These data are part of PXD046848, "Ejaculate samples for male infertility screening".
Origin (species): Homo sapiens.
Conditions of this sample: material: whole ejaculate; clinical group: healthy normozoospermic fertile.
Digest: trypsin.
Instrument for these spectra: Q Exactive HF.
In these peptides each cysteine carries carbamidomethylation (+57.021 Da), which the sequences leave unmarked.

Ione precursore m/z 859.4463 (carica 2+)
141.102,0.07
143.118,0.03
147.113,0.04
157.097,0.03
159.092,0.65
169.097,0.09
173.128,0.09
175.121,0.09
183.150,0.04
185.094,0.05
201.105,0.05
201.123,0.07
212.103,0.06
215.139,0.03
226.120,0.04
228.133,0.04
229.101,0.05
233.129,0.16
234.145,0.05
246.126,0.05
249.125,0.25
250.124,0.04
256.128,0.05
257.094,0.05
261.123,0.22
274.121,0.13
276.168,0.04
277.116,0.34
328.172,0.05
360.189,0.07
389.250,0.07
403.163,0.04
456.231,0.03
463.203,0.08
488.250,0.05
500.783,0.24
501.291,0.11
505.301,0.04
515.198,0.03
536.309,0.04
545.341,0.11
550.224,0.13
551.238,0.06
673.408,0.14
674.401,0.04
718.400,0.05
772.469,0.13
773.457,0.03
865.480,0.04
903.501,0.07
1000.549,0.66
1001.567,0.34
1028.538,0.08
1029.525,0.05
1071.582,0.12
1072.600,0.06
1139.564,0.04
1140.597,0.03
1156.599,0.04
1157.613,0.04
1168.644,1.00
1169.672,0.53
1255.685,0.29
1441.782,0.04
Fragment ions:
- y1, 175.121
- y2, 276.168
- y3, 389.250
- y5, 545.341
- y6, 673.408
- y7, 772.469
- y8, 903.501
- y9, 1000.549
- y9++, 500.783
- y10, 1071.582
- y10++, 536.309
- y11, 1168.644
- y12, 1255.685
- y13, 1441.782
- b2, 277.116
- b3, 463.203
- b4, 550.224
- a2, 249.125
- int(PA-CO), 141.102
- int(GV), 157.097
- int(PA), 169.097
- int(SP), 185.094
- int(PM-CO), 201.105
- int(IT), 215.139
- int(VQ), 228.133
- int(PM), 229.101
- int(SPA), 256.128
- int(WS), 274.121
- int(EWS), 403.163
- int(PMVQ), 456.231
- imm. W, 159.092
Proposed sequence: FEWSPAPMVQGVITR
Posterior probability: 0.90
Other contenders: nothing close
Modified residues: none
Chemical formula: C79H120N20O21S
Theoretical neutral mass: 1716.8658 Da
Explained intensity: 66%
Species: Homo sapiens
Observed mass: 1716.878 Da
Stretches of unproven order: F1-E2, G11-V12